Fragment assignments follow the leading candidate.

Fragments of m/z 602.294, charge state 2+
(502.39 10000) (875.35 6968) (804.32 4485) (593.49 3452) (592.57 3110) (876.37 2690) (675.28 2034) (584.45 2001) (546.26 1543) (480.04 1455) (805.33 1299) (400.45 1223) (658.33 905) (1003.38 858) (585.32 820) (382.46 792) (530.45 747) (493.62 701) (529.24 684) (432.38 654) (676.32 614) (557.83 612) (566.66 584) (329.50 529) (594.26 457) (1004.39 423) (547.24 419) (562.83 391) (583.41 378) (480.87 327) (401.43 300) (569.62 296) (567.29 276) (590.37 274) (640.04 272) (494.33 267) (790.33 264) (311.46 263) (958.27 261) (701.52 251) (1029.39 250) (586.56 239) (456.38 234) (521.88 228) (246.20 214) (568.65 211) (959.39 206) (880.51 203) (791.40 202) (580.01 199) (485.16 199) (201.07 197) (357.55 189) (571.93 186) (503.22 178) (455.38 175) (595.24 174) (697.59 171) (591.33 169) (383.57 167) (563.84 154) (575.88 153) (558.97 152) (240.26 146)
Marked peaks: [(246.20, "y2"), (546.26, "y4"), (675.28, "y5"), (804.32, "y6"), (875.35, "y7"), (1003.38, "y8"), (502.39, "y8^2"), (201.07, "b2"), (658.33, "b6"), (958.27, "b8"), (480.04, "b8^2"), (1029.39, "b9"), (593.49, "parent-18^2"), (547.24, "y4 M+1"), (676.32, "y5 M+1"), (805.33, "y6 M+1"), (876.37, "y7 M+1"), (1004.39, "y8 M+1")]
Candidates, best first:
  AEKAEENWAR - 0.99
PTMs: none
Share of listed intensity explained: 65%
Source protein: Myosin heavy chain, muscle (BEMITA_LOCUS1370, A0A9P0A0Z4)
Species: Bemisia tabaci
Order taken from the database: A1-E2, N7-W8

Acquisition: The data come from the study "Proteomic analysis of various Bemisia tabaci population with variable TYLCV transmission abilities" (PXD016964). Source organism: Bemisia tabaci. Sample conditions: material: whole adult insects; medium: cotton seedlings. Enzyme used for proteolysis: trypsin. Data were collected on LTQ Orbitrap Velos. MS2 resolution: low (0.5 m/z tolerance).